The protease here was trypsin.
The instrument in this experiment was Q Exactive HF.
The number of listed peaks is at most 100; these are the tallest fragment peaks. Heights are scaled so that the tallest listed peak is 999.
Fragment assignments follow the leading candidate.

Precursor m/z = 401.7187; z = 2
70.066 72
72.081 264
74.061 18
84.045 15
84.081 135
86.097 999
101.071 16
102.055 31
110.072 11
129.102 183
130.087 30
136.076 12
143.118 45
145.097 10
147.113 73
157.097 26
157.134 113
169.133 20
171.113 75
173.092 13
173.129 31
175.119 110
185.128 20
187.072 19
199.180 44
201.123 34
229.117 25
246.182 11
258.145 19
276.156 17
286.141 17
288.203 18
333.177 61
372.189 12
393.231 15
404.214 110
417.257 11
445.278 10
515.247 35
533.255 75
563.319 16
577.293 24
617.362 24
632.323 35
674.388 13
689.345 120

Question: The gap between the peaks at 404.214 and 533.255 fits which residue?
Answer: A gap of 129.041 fits glutamate (E), residue mass 129.043.

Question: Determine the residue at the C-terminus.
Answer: Lysine (K)

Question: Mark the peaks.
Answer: 147.113 y1 +K, 276.156 y2 +E, 333.177 y3 +G, 404.214 y4 +A, 533.255 y5 +E, 632.323 y6 +V, 689.345 y7 +G, 171.113 b2 +LG, 129.102 y1-H2O, 130.087 y1-NH3, 258.145 y2-H2O, 515.247 y5-H2O, 143.118 a2, 157.097 int. GV, 187.072 int. GE, 201.123 int. VE-CO, 229.117 int. VE, 286.141 int. GVE, 72.081 imm V, 84.045 imm E-H2O, 84.081 imm K-NH3, 86.097 imm L/I, 102.055 imm E

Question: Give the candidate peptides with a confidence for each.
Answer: LGVEAGEK
Assignment confidence: 99%
Also possible: n/a

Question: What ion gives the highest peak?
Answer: m/z 86.097 is due to imm L/I, that is, the immonium ion of leucine or isoleucine.

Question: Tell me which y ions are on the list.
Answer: y1, y2, y3, y4, y5, y6 and y7.